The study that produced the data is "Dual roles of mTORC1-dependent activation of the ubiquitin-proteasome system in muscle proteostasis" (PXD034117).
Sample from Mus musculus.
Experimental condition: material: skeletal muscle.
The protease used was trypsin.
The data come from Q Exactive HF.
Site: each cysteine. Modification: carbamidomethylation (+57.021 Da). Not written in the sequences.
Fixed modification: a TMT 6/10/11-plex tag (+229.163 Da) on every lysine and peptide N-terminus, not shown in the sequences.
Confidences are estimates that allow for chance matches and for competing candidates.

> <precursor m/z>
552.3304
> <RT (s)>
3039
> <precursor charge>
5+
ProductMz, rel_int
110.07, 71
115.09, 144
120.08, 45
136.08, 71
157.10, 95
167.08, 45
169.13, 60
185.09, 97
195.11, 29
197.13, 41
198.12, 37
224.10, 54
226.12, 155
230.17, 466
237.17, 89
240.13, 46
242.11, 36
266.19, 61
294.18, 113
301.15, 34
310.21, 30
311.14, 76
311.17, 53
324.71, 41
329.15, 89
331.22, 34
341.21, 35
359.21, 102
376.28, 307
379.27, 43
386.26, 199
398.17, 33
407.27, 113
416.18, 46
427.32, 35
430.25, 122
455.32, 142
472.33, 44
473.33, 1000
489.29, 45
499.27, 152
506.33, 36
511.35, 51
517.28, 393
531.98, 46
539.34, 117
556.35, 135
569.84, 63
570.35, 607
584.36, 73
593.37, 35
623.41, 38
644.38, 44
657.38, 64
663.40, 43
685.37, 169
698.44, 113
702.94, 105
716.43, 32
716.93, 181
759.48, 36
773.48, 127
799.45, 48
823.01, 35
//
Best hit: EASPAPKPPVLVSPSGSPQPK (confidence 0.99)
Modifications: only the fixed ones
Formula: C117[13C]12H212N27[15N]3O35
Calculated monoisotopic mass: 2756.6045 Da
Error: +4.0 ppm
Intensity explained: 75%
Bonds covered: 11 of 20
Source protein: Junctional sarcoplasmic reticulum protein 1 (Jsrp1, Q3MI48)
Residues: 173-193
Protein's organism: Mus musculus
Observed mass: 2756.616 Da
Fragment assignments: 473.33 [y2], 570.35 [b7++], 230.17 [cleaved tag], 517.28 [b3], 376.28 [y1], 716.93 [b10++], 685.37 [b5], 226.12 [internal PQ], 499.27 [b3-H2O], 455.32 [y2-H2O], 773.48 [b11++], 430.25 [b2], 407.27 [internal PPVL], 294.18 [internal PPV], 698.44 [y4], 359.21 [b1], 185.09 [internal SP], 157.10 [internal SP-CO], 237.17 [y2++], 329.15 [internal SPSG], 584.36 [y3-NH3], 657.38 [a5], 169.13 [internal PV-CO], 224.10 [internal PSG-H2O], 167.08 [internal SP-H2O], 489.29 [a3], 197.13 [internal PV], 623.41 [internal PAPK], 198.12 [internal PQ-CO], 242.11 [internal PSG], 506.33 [internal PPVLV], 341.21 [y4-NH3++], 593.37 [internal PPVLVS], 823.01 [b12++], 331.22 [a1], 310.21 [internal PVL], 195.11 [internal PP]